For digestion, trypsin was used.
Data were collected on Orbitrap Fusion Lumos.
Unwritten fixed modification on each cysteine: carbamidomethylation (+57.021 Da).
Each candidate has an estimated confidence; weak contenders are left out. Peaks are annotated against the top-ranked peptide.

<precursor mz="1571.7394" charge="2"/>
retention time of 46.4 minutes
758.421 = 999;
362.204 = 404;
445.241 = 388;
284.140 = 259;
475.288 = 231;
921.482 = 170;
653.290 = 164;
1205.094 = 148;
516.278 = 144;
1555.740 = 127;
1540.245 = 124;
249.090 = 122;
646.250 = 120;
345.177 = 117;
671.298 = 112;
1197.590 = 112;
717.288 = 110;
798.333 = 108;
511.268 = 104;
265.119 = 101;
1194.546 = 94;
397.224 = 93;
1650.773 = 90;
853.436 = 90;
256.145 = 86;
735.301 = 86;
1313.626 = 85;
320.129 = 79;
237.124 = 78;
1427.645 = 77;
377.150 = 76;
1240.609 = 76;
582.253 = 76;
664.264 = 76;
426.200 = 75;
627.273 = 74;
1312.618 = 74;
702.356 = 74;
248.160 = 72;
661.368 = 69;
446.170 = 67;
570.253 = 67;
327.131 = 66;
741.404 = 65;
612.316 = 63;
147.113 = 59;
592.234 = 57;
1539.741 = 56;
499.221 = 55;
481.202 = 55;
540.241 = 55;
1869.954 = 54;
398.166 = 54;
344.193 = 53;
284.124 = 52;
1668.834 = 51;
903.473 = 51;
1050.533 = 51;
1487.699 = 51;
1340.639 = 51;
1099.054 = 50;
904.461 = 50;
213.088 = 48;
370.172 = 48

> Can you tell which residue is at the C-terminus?
K, that is, lysine.

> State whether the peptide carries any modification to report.
Yes. Modification list: oxidation on M1.

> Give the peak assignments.
147.11 y1 | 248.16 y2 | 362.20 y3 | 475.29 y4 | 661.37 y5 | 758.42 y6 | 921.48 y7 | 1050.53 y8 | 1197.59 y9 | 1312.62 y10 | 1427.65 y11 | 1555.74 y12 | 1668.83 y13 | 249.09 b2 | 320.13 b3 | 377.15 b4 | 664.26 b7 | 735.30 b8 | 344.19 y3-H2O | 345.18 y3-NH3 | 741.40 y6-NH3 | 903.47 y7-H2O | 904.46 y7-NH3 | 446.17 b5-H2O | 646.25 b7-H2O | 671.30 b8-CH4SO | 717.29 b8-H2O | 1539.74 parent-CH4SO^2 | 213.09 internal PD | 256.15 internal PW-CO | 284.12 internal APD | 284.14 internal PW | 397.22 internal PWI | 426.20 internal PDVN | 511.27 internal PWIN | 540.24 internal PDVNN | 612.32 internal PWINT | 627.27 internal PDVNNS | 1313.63 y10 M+1 | 1540.25 parent-CH4SO^2 M+1

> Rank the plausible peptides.
1) M(ox)TAGSEAAPDVNNSLIKDDFEYPWINTK | 99%

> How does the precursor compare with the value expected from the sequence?
From the calculated m/z, 1571.7373, an error of +1.3 ppm follows.

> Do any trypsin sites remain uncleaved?
Yes: after K17 (1 in all).